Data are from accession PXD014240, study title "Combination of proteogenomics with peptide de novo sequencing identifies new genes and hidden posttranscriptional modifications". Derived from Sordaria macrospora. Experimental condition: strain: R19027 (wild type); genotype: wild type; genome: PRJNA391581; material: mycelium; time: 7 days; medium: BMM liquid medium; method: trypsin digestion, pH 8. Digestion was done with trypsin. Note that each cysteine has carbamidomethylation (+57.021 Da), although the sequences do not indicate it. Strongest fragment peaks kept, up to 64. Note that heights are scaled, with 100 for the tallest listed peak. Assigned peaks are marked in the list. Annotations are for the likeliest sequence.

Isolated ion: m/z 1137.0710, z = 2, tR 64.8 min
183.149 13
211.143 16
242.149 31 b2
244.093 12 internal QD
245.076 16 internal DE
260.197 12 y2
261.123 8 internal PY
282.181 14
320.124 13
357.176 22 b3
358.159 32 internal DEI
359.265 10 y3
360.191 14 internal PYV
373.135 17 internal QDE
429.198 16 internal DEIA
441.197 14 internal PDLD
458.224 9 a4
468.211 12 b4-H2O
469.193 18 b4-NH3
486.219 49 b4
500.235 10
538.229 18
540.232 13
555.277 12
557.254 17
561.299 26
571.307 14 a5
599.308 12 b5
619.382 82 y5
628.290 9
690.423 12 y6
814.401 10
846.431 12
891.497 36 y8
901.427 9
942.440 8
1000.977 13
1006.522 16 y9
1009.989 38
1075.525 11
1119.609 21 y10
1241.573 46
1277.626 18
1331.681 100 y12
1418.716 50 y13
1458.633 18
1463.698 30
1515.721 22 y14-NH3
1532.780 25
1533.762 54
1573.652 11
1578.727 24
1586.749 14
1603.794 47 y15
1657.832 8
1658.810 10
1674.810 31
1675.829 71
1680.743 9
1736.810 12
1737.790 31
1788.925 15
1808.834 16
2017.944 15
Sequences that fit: {"LQDEIAANSPDLDSNAPYVLK": "99%"}
Modifications: none | Molecular formula: C99H157N25O36 | Bond coverage: 14 of 20 | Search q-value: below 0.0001 | Protein match: Tubulin-specific chaperone A (SMACR_04584, A0A8S9A5S3) | Location: 38-58 | Organism: Sordaria macrospora | Order not fixed by the main ion series: L1-Q2, A7-N8, P10-D11, S14-N15, P17-Y18, L20-K21